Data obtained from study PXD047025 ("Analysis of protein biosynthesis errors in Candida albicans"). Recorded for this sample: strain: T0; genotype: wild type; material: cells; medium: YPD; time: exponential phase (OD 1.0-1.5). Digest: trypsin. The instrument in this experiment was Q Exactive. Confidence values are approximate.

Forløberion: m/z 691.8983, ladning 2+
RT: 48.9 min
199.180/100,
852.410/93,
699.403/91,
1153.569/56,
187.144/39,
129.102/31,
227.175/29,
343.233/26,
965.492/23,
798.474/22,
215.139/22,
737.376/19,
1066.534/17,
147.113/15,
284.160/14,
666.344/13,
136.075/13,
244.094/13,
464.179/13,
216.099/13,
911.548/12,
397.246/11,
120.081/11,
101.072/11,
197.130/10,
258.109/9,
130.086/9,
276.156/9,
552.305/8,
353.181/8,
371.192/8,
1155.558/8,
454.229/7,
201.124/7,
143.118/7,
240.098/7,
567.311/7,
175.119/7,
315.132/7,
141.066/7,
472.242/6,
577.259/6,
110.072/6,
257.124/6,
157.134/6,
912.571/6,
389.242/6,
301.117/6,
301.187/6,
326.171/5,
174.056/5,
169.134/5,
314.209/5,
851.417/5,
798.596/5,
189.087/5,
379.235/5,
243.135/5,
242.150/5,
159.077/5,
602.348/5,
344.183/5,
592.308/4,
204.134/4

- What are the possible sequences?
  TLEQLVPTSAPVK [near certain]

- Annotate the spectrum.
  101.072 (Q immonium); 129.102 (y(1)-H2O); 130.086 (y(1)-NH3); 147.113 (y(1)); 187.144 (a(2)); 197.130 (b(2)-H2O); 215.139 (b(2)); 326.171 (b(3)-H2O); 343.233 (y(3)); 344.183 (b(3)); 353.181 (int LEQ-H2O); 371.192 (int LEQ); 397.246 (y(4)-NH3); 454.229 (b(4)-H2O); 472.242 (b(4)); 567.311 (b(5)-H2O); 602.348 (y(6)); 699.403 (y(7)); 798.474 (y(8)); 911.548 (y(9))

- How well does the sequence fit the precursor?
  Theory gives m/z 691.8981; the error is then +0.3 ppm.

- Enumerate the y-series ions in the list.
  y1, y3, y6, y7, y8 and y9.

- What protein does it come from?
  C2H2-type domain-containing protein (CAALFM_C404650WA, A0A1D8PM54), residues 203 to 215.

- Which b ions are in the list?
  b2, b3 and b4.